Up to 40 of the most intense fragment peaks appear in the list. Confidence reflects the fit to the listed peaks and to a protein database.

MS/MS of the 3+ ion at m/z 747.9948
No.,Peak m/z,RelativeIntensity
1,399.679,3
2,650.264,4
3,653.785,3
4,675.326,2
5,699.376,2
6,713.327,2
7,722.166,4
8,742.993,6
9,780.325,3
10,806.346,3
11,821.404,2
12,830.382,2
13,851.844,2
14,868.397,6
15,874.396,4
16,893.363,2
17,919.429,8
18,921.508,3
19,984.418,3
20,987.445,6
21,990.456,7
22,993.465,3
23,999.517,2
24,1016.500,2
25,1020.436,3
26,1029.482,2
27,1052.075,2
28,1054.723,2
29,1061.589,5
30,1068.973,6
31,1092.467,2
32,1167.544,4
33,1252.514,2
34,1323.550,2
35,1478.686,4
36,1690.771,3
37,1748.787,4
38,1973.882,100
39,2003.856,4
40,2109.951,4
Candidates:
1. THPGGPGSDLAGFFHPDGPEYS 90%
PTMs: none; Calculated monoisotopic mass: 2240.9763 Da; Mass error: -6.1 ppm; Backbone bonds with an ion: 9 of 21; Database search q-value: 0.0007; Observed mass: 2240.963 Da; Residues the ladder does not order: T1-H2, P3-D9, G12-H15, P16-D17, P19-E20
Matched peaks:
b9 806.35
b18^2 874.40
b10 919.43
b20^2 987.45
b11 990.46
b12-H2O 1029.48
b21^2 1068.97
y11 1252.51
y12 1323.55
b15 1478.69
b17 1690.77
b20 1973.88
y20 2003.86

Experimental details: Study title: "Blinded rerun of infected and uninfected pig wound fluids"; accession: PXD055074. The sample is from Sus scrofa domesticus. Sample details: material: wound fluid from dressing; time: 24 hours post infection (day 1); extract: endogenous peptides (30 kDa filtrate). Proteins were proteolysed with trypsin. MS instrument: timsTOF HT.